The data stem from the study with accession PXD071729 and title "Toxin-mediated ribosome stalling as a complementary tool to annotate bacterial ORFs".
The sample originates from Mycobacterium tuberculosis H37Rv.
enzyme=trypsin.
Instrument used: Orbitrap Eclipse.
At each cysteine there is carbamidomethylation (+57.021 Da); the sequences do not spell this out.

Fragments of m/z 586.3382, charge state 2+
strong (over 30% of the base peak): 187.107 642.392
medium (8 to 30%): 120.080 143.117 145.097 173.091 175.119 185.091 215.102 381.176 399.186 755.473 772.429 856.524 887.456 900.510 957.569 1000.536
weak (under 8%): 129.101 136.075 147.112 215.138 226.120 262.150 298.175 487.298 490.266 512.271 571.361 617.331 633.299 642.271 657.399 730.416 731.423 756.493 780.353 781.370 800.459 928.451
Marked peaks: 175.119: y1, 262.150: y2, 642.392: y6, 755.473: y7, 856.524: y8, 957.569: y9, 215.102: b2, 399.186: b4-H2O, 512.271: b5-H2O, 187.107: a2, 215.138: int(TL)
ID: DVTTLPAVISR
Estimated probability: 99%
Also possible: nothing close
Explained intensity: 52% | Backbone bonds with an ion: 6 of 10 | Source protein: Putative aminoglycoside phosphotransferase (Rv3168, P9WI99) | Stretches of unproven order: D1-V2, P6-I9